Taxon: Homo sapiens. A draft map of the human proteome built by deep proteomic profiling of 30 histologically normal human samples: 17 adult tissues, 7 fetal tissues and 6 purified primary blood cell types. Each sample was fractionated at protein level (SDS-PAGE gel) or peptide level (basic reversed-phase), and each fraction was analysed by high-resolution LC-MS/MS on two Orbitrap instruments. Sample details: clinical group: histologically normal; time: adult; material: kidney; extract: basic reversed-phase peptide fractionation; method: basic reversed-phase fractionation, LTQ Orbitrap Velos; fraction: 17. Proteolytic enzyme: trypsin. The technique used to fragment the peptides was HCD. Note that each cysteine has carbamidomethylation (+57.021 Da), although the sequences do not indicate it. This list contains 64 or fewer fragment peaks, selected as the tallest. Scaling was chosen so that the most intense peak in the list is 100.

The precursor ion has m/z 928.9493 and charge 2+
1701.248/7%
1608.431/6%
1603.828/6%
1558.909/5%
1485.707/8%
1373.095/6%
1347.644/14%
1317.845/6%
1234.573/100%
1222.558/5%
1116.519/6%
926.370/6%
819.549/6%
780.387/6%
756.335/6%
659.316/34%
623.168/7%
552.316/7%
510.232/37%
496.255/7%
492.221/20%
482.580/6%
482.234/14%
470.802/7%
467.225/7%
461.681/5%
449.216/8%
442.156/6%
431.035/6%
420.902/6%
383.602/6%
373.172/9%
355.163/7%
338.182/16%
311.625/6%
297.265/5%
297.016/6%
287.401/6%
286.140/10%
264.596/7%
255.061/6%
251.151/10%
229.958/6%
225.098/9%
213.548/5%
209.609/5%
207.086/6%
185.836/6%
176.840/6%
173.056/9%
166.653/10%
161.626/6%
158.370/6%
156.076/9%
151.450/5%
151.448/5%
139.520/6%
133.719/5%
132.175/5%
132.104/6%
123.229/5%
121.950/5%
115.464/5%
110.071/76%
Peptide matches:
- [Carbamyl]-ELSHLPSLYDYSAYR - 99%
Mods: carbamylation on the N-terminus | Theoretical neutral mass: 1855.8741 Da | Mass error: +5.4 ppm | Matched intensity: 55% | Source protein: Complement component C7 (C7, P10643) | Neutral mass: 1855.884 Da | Order not shown by the fragments: P6-D10, S12-A13, Y14-R15
Marked peaks:
mz,ion
110.071,imm. H
173.056,b1
207.086,int SH-H2O
225.098,int SH
251.151,int HL
286.140,b2
338.182,y2
355.163,b3-H2O
373.172,b3
482.234,a4
492.221,b4-H2O
496.255,y4
510.232,b4
659.316,y5
756.335,y6-H2O
1234.573,y10